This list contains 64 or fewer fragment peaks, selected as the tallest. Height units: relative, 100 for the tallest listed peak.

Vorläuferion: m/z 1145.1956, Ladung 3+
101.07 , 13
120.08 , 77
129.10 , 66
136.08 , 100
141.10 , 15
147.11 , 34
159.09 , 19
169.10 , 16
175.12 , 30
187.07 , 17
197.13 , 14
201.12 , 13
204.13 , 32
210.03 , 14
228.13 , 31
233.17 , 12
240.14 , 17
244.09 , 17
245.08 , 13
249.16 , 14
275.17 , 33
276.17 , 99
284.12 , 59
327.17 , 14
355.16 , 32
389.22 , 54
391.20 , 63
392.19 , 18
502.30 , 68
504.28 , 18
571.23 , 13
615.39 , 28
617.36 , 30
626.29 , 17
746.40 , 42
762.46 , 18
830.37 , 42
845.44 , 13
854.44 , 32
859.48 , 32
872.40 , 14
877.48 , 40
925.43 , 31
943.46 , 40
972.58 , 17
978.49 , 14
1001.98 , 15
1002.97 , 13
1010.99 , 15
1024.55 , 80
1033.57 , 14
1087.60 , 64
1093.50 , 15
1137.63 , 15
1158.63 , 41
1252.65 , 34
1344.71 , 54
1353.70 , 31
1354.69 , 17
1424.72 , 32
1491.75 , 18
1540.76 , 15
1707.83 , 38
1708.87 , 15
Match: LYDEYGEEGLENGEQPADATDLFDFILNAGK, very high
Theoretical neutral mass: 3432.5521 Da; Precursor mass error: +3.7 ppm; Intensity explained: 57%; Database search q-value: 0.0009; Protein: HSP40, subfamily A (PF3D7_1437900, Q8IL88); Order not shown by the fragments: L1-D3, E4-Q15, P16-D18
Peak assignments:
- y(1), 147.11
- y(2), 204.13
- y(3), 275.17
- y(4), 389.22
- y(5), 502.30
- y(6), 615.39
- y(7), 762.46
- y(8), 877.48
- y(9), 1024.55
- y(10), 1137.63
- y(11), 1252.65
- y(12), 1353.70
- y(13), 1424.72
- y(16), 1707.83
- y(16)++, 854.44
- b(3), 392.19
- y(1)-H2O, 129.10
- y(8)-H2O, 859.48
- y(16)-H2O++, 845.44
- y(19)-NH3++, 1002.97
- a(2), 249.16
- internal PA-CO, 141.10
- internal PA, 169.10
- internal GE, 187.07
- internal LN, 228.13
- internal EN, 244.09
- internal DE, 245.08
- internal PAD, 284.12
- internal EQP, 355.16
- internal PADATD, 571.23
- immonium Q, 101.07
- immonium F, 120.08
- immonium Y, 136.08

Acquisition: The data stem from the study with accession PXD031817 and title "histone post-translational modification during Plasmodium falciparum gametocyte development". The sample under study is from Plasmodium falciparum 3D7. Sample conditions: strain: 3D7; material: gametocytes; extract: acid-extracted histones, in-gel digest. Proteolytic enzyme: trypsin. Instrument = Q Exactive Plus.